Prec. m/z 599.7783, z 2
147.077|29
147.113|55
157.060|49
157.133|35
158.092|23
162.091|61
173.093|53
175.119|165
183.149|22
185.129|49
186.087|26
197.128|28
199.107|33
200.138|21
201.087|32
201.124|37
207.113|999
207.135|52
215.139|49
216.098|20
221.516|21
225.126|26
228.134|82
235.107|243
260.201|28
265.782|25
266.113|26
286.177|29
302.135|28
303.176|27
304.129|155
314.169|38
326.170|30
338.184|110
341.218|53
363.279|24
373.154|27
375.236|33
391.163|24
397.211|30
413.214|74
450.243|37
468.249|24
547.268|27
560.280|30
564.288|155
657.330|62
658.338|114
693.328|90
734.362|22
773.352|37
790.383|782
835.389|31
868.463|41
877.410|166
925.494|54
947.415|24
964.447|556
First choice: SFSSPENFQR
Probability: 0.99
Next best: none close
Elemental formula: C52H75N15O18
Calculated monoisotopic mass: 1197.5415 Da
Precursor error: +0.5 ppm
Share of listed intensity explained: 67%
Source protein: RNA-binding protein 7 (RBM7, Q9Y580)
Residues: 134-143
Stretches of unproven order: S1-F2
Peak assignments: a2 = 207.113 | y6 = 790.383 | y8 = 964.447 | b2 = 235.107 | y7 = 877.410 | y1 = 175.119 | b3-H2O = 304.129 | y4 = 564.288 | y5 = 693.328 | y6-NH3 = 773.352 | y3 = 450.243 | y2 = 303.176 | y8-NH3 = 947.415 | b4-H2O = 391.163 | y1-NH3 = 158.092

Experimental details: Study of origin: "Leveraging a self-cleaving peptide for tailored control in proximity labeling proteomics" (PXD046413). The analysed material came from Homo sapiens. Recorded for this sample: material: cells; extract: streptavidin pull-down of biotinylated proteins. Cleavage enzyme: trypsin. Measured on Q Exactive HF. The software merged each recognised isotope cluster into one peak at charge 1.